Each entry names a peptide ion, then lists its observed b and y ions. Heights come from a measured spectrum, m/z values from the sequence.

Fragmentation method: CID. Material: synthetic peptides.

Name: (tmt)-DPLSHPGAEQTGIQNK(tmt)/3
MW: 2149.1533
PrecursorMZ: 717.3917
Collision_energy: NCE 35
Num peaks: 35
345.20 16 b1
376.28 12 y1
390.22 4 b5^2
442.25 1 b2
445.27 1 y6^2
467.25 4 b7^2
490.32 16 y2
502.77 3 b8^2
555.33 4 b3
567.29 23 b9^2
609.34 2 y9^2
618.38 29 y3
631.32 26 b10^2
637.85 2 y10^2
642.37 10 b4
681.85 18 b11^2
686.38 100 y11^2
710.36 4 b12^2
731.46 9 y4
754.90 3 y12^2
766.90 28 b13^2
779.42 52 b5
788.48 25 y5
798.42 4 y13^2
830.93 11 b14^2
854.96 1 y14^2
887.95 5 b15^2
889.53 18 y6
903.49 24 y15^2
1017.59 9 y7
1146.63 2 y8
1217.67 1 y9
1261.64 1 b10
1274.69 1 y10
1371.74 2 y11

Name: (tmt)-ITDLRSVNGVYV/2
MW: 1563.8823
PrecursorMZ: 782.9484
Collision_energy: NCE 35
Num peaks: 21
281.15 2 y2
343.25 9 b1
444.30 4 b2
507.81 1 b7^2
559.33 87 b3
561.30 1 y10^2
564.83 5 b8^2
593.34 16 b9^2
611.82 1 y11^2
642.88 27 b10^2
672.41 4 b4
724.41 53 b11^2
737.38 4 y7
828.51 3 b5
893.48 2 y8
1006.57 100 y9
1014.61 1 b7
1121.59 3 y10
1128.66 2 b8
1222.64 12 y11
1284.75 7 b10

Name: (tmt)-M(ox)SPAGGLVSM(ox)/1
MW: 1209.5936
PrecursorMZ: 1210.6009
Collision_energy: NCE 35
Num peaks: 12
377.21 2 b1
464.24 6 b2
465.24 1 y4
579.28 1 y6
632.33 9 b4
689.35 6 b5
746.37 9 b6
747.37 18 y8
834.40 18 y9
859.45 40 b7
958.52 100 b8
1045.55 61 b9

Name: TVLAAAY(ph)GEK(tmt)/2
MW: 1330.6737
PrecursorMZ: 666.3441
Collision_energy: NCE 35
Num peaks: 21
201.12 6 b2
314.21 17 b3
376.28 60 y1
385.24 15 b4
438.71 38 y5^2
456.28 20 b5
474.23 16 y6^2
505.32 19 y2
509.74 59 y7^2
527.32 17 b6
562.34 93 y3
566.29 87 y8^2
615.82 4 y9^2
770.35 52 b7
805.37 75 y4
827.37 12 b8
876.41 100 y5
947.44 90 y6
956.41 38 b9
1018.48 26 y7
1131.56 6 y8